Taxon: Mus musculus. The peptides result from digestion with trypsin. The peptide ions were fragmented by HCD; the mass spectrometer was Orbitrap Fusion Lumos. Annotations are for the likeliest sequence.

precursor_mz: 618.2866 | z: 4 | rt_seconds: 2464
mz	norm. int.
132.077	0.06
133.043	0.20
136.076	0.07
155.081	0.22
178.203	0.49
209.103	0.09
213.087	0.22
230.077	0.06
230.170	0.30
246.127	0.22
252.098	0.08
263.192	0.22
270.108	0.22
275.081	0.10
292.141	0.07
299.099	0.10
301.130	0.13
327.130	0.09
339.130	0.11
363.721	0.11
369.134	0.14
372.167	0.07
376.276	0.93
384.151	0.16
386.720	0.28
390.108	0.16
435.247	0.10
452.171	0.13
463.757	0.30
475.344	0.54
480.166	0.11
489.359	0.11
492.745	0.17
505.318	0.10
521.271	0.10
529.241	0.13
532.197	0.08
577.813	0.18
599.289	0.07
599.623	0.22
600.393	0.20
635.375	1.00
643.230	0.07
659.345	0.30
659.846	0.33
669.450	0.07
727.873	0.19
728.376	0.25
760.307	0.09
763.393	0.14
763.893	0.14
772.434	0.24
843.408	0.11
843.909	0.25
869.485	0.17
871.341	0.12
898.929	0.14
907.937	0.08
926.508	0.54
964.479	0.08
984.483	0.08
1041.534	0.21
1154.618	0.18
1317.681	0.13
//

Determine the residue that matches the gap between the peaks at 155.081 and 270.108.
gap=115.027; residue=aspartate (D); residue mass=115.027

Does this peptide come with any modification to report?
Yes, as follows: carbamidomethylation on C5, carbamidomethylation on C8, carbamidomethylation on C17 and a TMT 6/10/11-plex tag on K19.

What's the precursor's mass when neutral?
Evaluating 4 × (m/z − 1.00728) gives 2469.117 Da.

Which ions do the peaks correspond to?
133.043,immonium C(cam)
136.076,immonium Y
155.081,b2
209.103,internal AH
213.087,internal PD
230.077,internal DN
230.170,intact tag
252.098,b3-H2O
270.108,b3
275.081,internal NC(cam)
292.141,internal GPH
301.130,internal HY
327.130,internal PDN
369.134,internal C(cam)AH
372.167,internal AHY
376.276,y1
384.151,b4
386.720,y4^2+
390.108,internal DNC(cam)
435.247,y5^2+
452.171,internal GPHC(cam)
463.757,y6^2+
475.344,y2
521.271,y7^2+
529.241,internal HYID
532.197,internal C(cam)AHY
577.813,y8^2+
635.375,y3
659.345,y9^2+
659.846,y9^2+ 13C
727.873,y10^2+
728.376,y10^2+ 13C
763.393,y11^2+
763.893,y11^2+ 13C
772.434,y4
843.408,y12^2+
869.485,y5
898.929,y13-NH3^2+
926.508,y6
1041.534,y7
1154.618,y8
1317.681,y9

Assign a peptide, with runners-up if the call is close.
GPDNC(cam)IQC(cam)AHYIDGPHC(cam)VK(tmt) - high, 99%

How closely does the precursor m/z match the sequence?
Theoretical m/z 618.2870; mass error -0.7 ppm.

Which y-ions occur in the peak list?
y1, y2, y3, y4, y5, y6, y7, y8, y9, y10, y11 and y12.

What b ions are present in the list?
b2, b3 and b4.